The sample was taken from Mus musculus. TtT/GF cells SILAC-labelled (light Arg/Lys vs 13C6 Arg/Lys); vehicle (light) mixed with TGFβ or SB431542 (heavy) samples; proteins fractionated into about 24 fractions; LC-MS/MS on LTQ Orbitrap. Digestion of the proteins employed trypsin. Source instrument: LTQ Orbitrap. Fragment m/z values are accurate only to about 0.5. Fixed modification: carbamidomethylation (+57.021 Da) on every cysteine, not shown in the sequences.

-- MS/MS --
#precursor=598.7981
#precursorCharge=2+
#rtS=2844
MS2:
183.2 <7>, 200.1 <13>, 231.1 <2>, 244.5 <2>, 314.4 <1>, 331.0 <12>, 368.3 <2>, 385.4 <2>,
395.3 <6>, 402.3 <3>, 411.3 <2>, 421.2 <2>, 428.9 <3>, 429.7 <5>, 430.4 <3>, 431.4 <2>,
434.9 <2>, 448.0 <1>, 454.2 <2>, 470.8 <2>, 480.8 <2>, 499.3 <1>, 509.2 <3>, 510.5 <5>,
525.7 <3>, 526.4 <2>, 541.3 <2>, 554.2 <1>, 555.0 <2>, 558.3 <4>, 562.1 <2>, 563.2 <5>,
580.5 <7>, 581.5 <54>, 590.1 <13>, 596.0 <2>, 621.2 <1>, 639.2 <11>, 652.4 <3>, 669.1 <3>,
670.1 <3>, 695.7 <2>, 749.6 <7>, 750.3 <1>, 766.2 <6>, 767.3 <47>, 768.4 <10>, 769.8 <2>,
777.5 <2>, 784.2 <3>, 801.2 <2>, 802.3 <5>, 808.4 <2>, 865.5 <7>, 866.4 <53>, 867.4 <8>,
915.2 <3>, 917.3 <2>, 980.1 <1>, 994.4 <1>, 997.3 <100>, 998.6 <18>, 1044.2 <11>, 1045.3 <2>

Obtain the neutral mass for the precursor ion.
It is 1195.582 Da, since (m/z − 1.00728) × 2 gives that value.

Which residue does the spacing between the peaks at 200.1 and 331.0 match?
A difference of 130.9 is observed; it matches methionine (M), residue mass 131.0.

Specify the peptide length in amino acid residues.
A total of 10 residues.

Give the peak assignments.
m/z 395.3: y(3) +LEK[Label:13C(6)]
m/z 639.2: y(5) +ED
m/z 767.3: y(6) +Q
m/z 866.4: y(7) +V
m/z 997.3: y(8) +M
m/z 563.2: y(9)^2 +Q
m/z 200.1: b(2) +AQ
m/z 331.0: b(3) +M
m/z 558.3: b(5) +VQ
m/z 802.3: b(7) +ED
m/z 915.2: b(8) +L
m/z 1044.2: b(9) +E
m/z 183.2: b(2)-NH3
m/z 669.1: b(6)-H2O
m/z 784.2: b(7)-H2O
m/z 402.3: a(4)
m/z 768.4: y(6) iso1
m/z 867.4: y(7) iso1
m/z 1045.3: b(9) iso1

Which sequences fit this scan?
AQMVQEDLEK[Label:13C(6)]
Assignment confidence: almost certain
Runners-up: none

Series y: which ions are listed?
y3, y5, y6, y7, y8 and y9.